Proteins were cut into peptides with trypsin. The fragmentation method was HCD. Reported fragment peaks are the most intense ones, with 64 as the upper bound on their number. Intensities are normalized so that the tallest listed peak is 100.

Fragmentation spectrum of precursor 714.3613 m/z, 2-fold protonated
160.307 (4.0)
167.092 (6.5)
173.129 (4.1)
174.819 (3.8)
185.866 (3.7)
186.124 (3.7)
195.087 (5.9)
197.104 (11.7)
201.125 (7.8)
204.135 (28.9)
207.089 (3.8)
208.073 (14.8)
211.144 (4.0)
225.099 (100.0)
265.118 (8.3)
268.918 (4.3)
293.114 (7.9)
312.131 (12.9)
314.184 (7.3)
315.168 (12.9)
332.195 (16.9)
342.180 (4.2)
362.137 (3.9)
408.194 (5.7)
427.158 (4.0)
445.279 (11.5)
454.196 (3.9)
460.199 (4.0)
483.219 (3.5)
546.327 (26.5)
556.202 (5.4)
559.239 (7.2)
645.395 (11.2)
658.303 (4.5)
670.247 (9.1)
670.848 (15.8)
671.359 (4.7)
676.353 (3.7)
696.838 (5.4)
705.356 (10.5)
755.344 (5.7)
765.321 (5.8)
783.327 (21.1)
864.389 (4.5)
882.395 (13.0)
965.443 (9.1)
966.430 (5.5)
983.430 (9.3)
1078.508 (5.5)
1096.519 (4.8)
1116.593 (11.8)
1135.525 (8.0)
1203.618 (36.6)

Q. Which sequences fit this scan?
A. SHSDENIVTLQGK (prob. 99%)

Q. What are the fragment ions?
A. {"173.129": "int(VT-CO)", "186.124": "y2-H2O", "197.104": "a2", "201.125": "int(VT)", "204.135": "y2", "207.089": "b2-H2O", "225.099": "b2", "312.131": "b3", "314.184": "y3-H2O", "315.168": "y3-NH3", "332.195": "y3", "427.158": "b4", "445.279": "y4", "483.219": "b9-H2O 2+", "546.327": "y5", "556.202": "b5", "645.395": "y6", "670.247": "b6", "670.848": "y12 2+", "705.356": "p-H2O 2+", "765.321": "b7-H2O", "783.327": "b7", "864.389": "b8-H2O", "882.395": "b8", "965.443": "b9-H2O", "966.430": "b9-NH3", "1078.508": "b10-H2O", "1096.519": "b10", "1116.593": "y10", "1203.618": "y11"}